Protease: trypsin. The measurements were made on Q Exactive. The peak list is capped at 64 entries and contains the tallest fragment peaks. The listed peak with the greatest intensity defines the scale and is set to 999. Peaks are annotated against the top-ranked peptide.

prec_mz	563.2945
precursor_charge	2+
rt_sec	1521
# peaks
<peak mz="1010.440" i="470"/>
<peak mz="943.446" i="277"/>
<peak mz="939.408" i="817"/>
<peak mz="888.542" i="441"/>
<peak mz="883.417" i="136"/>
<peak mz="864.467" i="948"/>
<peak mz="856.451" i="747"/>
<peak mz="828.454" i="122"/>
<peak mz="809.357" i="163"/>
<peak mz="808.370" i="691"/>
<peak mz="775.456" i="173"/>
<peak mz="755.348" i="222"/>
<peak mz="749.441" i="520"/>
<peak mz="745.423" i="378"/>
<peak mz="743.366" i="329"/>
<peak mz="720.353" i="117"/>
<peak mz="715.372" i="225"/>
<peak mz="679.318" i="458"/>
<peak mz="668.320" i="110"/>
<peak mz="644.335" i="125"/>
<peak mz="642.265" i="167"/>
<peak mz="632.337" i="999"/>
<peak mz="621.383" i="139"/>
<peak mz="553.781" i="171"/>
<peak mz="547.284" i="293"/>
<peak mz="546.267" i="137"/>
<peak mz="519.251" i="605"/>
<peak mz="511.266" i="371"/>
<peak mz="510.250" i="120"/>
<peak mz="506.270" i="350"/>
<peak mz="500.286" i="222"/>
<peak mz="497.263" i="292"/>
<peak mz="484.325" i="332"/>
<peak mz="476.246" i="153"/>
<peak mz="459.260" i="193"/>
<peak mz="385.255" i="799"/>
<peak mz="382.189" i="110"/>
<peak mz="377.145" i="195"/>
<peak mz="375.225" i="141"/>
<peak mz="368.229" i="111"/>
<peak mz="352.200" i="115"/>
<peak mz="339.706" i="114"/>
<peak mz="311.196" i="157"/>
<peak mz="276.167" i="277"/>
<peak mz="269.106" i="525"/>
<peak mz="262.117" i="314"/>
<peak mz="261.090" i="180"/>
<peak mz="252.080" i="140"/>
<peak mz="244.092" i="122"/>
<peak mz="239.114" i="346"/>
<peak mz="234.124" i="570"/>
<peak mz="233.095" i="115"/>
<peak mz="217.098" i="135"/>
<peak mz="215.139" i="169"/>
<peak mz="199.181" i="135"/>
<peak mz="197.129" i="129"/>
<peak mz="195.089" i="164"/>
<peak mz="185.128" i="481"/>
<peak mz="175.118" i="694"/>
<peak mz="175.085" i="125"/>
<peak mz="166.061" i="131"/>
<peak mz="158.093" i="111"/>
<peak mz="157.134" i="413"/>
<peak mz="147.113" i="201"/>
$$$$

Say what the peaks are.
[(158.093, "y1-NH3"), (175.118, "y1"), (234.124, "a2"), (244.092, "int(DAG)"), (262.117, "b2"), (311.196, "y5 2+"), (339.706, "y6 2+"), (368.229, "y3-NH3"), (375.225, "y7 2+"), (377.145, "b3"), (385.255, "y3"), (484.325, "y4"), (497.263, "y9-H2O 2+"), (506.270, "y9 2+"), (621.383, "y5"), (642.265, "b6"), (749.441, "y7"), (864.467, "y8")]

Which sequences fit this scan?
1) NFDAGHVPLR (secure)
Likely interfering peptide: LKDGASQDQILNETR/3 at m/z 563.29, with y2 276.167, y4 519.251, y5 632.337, y6 745.423, b9 943.446